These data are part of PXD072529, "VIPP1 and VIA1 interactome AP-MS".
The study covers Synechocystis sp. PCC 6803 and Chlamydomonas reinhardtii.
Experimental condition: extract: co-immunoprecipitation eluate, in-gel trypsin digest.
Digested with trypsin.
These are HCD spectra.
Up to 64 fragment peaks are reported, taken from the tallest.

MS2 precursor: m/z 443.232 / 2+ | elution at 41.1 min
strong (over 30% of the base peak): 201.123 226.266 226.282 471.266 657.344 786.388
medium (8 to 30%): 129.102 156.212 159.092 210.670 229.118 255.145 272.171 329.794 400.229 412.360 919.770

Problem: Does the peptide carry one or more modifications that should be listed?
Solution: Nope.

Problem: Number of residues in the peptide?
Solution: 7 residues.

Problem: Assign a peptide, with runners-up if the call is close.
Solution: VEWAQPR, probability 0.99

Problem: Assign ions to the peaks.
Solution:
imm(W) 159.092
a(2) 201.123
b(2) 229.118
y(2)-NH3 255.145
y(2) 272.171
y(3) 400.229
y(4) 471.266
y(5) 657.344
y(6) 786.388

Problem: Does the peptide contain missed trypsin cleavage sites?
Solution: No missed cleavages.

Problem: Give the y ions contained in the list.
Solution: y2, y3, y4, y5 and y6.

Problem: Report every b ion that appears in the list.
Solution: b2.